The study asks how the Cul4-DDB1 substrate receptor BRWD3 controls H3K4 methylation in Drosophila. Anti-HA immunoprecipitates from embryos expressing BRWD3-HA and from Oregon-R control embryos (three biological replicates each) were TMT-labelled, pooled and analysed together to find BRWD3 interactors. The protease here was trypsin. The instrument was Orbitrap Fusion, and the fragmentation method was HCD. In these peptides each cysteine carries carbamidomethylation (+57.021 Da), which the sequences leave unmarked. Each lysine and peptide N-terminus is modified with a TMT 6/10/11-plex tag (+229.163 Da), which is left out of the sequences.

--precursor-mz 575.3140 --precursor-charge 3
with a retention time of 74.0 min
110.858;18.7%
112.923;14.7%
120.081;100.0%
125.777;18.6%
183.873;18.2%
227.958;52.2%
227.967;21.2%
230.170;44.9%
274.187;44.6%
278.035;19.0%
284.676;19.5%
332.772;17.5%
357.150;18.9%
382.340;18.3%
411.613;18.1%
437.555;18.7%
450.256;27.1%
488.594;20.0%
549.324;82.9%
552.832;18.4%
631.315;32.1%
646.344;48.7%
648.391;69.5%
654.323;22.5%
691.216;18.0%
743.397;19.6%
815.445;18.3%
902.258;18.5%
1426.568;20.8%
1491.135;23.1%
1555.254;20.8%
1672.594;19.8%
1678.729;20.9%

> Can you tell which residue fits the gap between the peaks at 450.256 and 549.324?
Observed 99.068, residue mass 99.068, matched to valine (V).

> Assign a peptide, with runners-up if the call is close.
1. GYVVFNAIQNDVR | almost certain

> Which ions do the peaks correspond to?
120.08 = imm F | 230.17 = intact tag | 274.19 = y2 | 450.26 = b2 | 549.32 = b3 | 631.32 = y5 | 648.39 = b4 | 815.45 = y7

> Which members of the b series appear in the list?
b2, b3 and b4.

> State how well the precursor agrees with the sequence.
Theoretical m/z = 575.3158, thus error = -3.2 ppm.